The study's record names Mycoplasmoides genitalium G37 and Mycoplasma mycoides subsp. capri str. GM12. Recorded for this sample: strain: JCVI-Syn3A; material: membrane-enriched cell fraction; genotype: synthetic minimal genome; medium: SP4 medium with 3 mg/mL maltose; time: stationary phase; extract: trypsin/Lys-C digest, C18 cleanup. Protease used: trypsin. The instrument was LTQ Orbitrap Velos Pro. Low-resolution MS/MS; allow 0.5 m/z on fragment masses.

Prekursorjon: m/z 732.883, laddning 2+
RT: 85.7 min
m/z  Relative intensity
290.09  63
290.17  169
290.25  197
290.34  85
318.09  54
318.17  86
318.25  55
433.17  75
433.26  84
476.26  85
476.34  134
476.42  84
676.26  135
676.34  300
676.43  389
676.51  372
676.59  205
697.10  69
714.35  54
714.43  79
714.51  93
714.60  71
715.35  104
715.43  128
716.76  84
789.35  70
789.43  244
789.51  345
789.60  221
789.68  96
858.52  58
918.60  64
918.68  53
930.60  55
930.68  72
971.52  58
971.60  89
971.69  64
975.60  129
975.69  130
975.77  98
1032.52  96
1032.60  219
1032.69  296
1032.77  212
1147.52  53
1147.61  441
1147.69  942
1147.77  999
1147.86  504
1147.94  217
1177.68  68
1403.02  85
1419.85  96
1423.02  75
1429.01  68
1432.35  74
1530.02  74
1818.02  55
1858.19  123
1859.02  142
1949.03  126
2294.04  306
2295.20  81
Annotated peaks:
- a2, 290.25
- b2, 318.17
- b3, 433.26
- y4, 476.34
- y6, 676.51
- b7, 789.35
- y7, 789.60
- b8-H2O, 858.52
- y8, 918.60
- b9-H2O, 971.60
- y9, 975.69
- y10, 1032.69
- y11, 1147.77
- a11, 1177.68
Likeliest peptide: [Carbamidomethyl]-FLDGGEISISELK
Probability: 70%